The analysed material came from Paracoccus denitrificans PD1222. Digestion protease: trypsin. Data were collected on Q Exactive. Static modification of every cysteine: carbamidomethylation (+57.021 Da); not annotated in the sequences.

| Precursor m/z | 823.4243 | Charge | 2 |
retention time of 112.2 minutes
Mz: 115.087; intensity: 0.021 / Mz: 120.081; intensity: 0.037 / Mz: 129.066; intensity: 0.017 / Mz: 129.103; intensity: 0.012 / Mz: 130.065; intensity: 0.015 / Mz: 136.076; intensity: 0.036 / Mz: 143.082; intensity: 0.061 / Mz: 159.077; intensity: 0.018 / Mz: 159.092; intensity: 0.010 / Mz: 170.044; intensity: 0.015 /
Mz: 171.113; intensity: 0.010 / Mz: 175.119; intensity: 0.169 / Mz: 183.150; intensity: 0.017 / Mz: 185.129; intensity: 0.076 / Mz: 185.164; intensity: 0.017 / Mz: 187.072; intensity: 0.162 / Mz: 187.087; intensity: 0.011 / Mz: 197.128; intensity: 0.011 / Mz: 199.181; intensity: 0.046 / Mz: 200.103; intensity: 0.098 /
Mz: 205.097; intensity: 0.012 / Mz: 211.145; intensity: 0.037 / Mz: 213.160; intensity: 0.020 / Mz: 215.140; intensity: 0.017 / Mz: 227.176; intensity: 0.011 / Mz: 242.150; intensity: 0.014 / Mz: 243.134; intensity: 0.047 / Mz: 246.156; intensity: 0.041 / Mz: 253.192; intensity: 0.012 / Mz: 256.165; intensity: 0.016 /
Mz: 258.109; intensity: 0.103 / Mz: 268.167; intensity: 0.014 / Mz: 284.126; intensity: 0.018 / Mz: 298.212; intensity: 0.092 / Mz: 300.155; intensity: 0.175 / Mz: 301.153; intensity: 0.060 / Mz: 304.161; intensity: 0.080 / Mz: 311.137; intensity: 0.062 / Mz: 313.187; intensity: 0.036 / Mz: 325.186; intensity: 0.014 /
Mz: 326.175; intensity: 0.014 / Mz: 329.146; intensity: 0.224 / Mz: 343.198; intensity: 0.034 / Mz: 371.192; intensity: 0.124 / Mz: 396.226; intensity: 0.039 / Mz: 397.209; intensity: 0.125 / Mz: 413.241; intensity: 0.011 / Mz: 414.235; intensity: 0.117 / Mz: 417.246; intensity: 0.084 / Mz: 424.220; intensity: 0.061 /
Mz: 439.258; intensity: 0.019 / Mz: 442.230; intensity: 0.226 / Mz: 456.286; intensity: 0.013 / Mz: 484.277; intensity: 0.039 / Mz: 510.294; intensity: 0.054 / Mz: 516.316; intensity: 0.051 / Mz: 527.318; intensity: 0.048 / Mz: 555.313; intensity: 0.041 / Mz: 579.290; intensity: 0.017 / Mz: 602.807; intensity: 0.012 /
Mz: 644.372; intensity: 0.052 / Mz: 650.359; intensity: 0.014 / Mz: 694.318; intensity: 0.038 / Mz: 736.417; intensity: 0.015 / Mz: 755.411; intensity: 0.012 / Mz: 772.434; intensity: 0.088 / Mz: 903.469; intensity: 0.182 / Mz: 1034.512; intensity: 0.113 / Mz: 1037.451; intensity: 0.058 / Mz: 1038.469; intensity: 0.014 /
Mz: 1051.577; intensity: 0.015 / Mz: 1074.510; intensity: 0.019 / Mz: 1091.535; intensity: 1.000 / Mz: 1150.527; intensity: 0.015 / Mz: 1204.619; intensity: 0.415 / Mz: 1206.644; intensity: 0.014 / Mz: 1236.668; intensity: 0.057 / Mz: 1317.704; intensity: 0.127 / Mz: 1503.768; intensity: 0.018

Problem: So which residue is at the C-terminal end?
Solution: Arginine [R].

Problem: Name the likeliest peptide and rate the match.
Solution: AAGELIGMMQQVIER - very strong, 99%

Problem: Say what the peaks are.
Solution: 115.09 -> a2; 129.07 -> internal AG; 143.08 -> b2; 159.08 -> internal GE-CO; 171.11 -> internal IG; 175.12 -> y1; 185.16 -> internal VI-CO; 187.07 -> internal GE; 199.18 -> internal LI-CO; 200.10 -> b3; 213.16 -> internal VI; 215.14 -> internal EL-CO; 227.18 -> internal LI; 243.13 -> internal EL; 258.11 -> internal AGE; 300.16 -> internal GEL; 301.15 -> a4; 304.16 -> y2; 311.14 -> b4-H2O; 329.15 -> b4; 371.19 -> internal AGEL; 413.24 -> internal GELI; 414.24 -> a5; 417.25 -> y3; 424.22 -> b5-H2O; 442.23 -> b5; 516.32 -> y4; 527.32 -> a6; 555.31 -> b6; 644.37 -> y5; 755.41 -> y6-NH3; 772.43 -> y6; 903.47 -> y7; 1034.51 -> y8; 1074.51 -> y9-NH3; 1091.54 -> y9; 1204.62 -> y10; 1317.70 -> y11; 1503.77 -> y13
Probable co-eluting peptide: FGLPIHAIGVGEQIDDLDAFDAR, 3+, precursor 823.75. Ions: 205.10 -> b2; 246.16 -> y2; 579.29 -> y5; 694.32 -> y6; 736.42 -> b7; 1037.45 -> y9